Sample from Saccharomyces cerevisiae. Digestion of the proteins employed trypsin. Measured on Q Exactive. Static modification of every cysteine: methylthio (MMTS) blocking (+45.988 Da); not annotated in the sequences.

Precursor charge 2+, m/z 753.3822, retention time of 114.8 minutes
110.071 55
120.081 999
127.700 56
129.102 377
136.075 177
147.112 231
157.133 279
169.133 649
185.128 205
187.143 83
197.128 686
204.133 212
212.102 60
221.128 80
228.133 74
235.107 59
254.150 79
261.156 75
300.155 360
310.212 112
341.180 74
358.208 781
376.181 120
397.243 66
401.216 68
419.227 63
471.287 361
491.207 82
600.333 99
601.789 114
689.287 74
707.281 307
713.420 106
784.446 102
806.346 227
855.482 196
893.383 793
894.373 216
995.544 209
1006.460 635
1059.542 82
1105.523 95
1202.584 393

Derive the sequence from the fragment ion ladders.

Converting the precursor at m/z 753.3822 (2+) to neutral mass gives 1504.750 Da.

The y series goes from the C-terminus, and its starting value is water plus a proton (19.018):
y1 147.112: +128.094 = K
y2 261.156: +114.044 = N
y3 358.208: +97.052 = P
y4 471.287: +113.079 = L/I
y5 600.333: +129.046 = E
y6 713.420: +113.087 = L/I
y7 784.446: +71.026 = A
y8 855.482: +71.036 = A
y10 1059.542: +204.060 = a mass that would fit G + M(+15.99)
Remainder from the last y ion to MH+: 446.22 = a gap of unknown composition

The b ladder begins at 1.007 (a proton) and is read from the N-terminus:
b2 185.128: +184.121 = a mass that would fit A + L/I
b3 300.155: +115.027 = D

Between the cleavages of b 300.155 and y 1059.542, by the precursor mass: 147.07 = F

Reading, N- to C-terminus: [184.121 Da]DF[204.060 Da]AALELPNK (unresolved stretches are given as masses). L stands for leucine or isoleucine, which have the same mass.

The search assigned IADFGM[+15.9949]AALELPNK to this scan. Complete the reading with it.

184.121: IA, 184.121 by calculation
204.060: GM[+15.9949], 204.057 by calculation
Whole peptide: calculated 1504.760 Da, measured 1504.750.

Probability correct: 0.90
Assigned peaks:
mz,ion
147.112,y(1)
261.156,y(2)
358.208,y(3)
471.287,y(4)
600.333,y(5)
713.420,y(6)
784.446,y(7)
855.482,y(8)
1059.542,y(10)
185.128,b(2)
300.155,b(3)
129.102,y(1)-H2O
341.180,y(3)-NH3
995.544,y(10)-CH4SO
157.133,a(2)
120.081,imm(F)